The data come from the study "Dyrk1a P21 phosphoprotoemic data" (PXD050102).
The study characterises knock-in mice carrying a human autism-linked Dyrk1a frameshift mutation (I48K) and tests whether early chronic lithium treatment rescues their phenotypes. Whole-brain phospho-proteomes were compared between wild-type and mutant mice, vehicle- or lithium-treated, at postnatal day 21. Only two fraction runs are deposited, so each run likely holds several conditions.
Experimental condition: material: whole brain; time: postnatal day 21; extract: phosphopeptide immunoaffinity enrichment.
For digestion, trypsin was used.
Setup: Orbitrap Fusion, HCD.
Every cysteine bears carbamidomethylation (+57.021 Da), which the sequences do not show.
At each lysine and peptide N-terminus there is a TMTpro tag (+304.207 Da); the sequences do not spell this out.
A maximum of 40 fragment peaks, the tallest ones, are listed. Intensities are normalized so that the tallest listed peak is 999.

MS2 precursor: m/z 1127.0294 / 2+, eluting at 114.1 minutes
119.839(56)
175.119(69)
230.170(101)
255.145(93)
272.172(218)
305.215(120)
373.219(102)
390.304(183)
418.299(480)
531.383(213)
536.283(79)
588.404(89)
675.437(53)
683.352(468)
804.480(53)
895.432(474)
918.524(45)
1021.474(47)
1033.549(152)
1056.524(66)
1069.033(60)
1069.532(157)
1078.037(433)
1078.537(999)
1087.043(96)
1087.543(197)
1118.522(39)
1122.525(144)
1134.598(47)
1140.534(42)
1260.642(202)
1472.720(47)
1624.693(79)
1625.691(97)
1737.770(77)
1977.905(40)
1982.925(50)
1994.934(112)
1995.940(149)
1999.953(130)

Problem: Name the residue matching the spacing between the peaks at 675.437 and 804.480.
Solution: The residue mass of glutamate (E) is 129.043, which matches the gap of 129.043.

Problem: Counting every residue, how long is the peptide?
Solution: Number of residues: 17.

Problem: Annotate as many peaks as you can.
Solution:
175.119: y1+
272.172: y2+
373.219: y3+
536.283: y4+
683.352: y5+
895.432: y7+
418.299: b1+
531.383: b2+
588.404: b3+
675.437: b4+
804.480: b5+
918.524: b6+
1033.549: b7+
1134.598: b8+
255.145: y2-NH3+
1021.474: y9-H3PO4+
1122.525: y10-H3PO4+
1624.693: y15-H3PO4+
1737.770: y16-H3PO4+
1260.642: b10-H3PO4+
1472.720: b12-H3PO4+
390.304: a1+
1078.037: precursor-H3PO4++
305.215: cleaved tag
1078.537: precursor-H3PO4++ iso1
1625.691: y15-H3PO4+ iso1

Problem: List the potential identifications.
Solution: LLGSENDTGS[Phospho]PDFYTPR (prob. 99%)

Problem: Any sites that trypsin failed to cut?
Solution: No site was missed.

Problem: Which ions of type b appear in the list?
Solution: b1, b2, b3, b4, b5, b6, b7 and b8.

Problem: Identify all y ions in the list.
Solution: y1, y2, y3, y4, y5 and y7.